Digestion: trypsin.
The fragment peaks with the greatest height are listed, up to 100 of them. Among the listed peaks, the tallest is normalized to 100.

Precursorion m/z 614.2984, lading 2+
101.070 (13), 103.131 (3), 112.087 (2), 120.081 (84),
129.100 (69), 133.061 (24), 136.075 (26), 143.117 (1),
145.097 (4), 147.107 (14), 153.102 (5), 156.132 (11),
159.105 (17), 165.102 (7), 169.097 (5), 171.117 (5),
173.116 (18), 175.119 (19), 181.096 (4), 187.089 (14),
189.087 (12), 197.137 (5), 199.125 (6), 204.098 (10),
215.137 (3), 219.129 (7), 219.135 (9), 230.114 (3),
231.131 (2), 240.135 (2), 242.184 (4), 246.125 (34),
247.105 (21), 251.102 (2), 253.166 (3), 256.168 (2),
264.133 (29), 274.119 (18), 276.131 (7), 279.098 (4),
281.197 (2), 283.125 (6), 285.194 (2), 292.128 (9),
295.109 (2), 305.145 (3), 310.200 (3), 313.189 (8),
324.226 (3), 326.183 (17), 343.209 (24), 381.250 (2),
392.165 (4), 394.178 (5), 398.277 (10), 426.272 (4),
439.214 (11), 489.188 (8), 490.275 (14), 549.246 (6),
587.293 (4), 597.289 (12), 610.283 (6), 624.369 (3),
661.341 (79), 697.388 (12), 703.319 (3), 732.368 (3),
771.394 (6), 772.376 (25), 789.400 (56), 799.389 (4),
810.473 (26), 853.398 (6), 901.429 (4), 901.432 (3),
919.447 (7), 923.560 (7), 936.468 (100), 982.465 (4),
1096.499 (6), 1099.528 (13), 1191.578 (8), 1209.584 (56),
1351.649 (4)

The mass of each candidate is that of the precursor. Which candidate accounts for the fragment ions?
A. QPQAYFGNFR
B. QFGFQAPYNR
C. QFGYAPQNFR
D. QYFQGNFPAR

D, that is, QYFQGNFPAR. Tally of matched b and y ions: 2 for A, 3 for B, 5 for C and 8 for D.

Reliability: secure
Ions assigned:
| m/z | ion |
|---|---|
| 936.468 | y8+ |
| 120.081 | Imm-F |
| 661.341 | y6+ |
| 789.400 | y7+ |
| 264.133 | a2+ |
| 136.075 | Imm-Y |
| 772.376 | y7-NH3+ |
| 343.209 | y3+ |
| 175.119 | y1+ |
| 274.119 | b2-H2O+ |
| 326.183 | y3-NH3+ |
| 490.275 | y4+ |
| 101.070 | a1+ |
| 1099.528 | y9+ |
| 292.128 | b2+ |
| 919.447 | y8-NH3+ |
| 549.246 | b4-H2O+ |
| 169.097 | internal PA |
| 587.293 | y5-NH3+ |
| 112.087 | Imm-R-NH3 |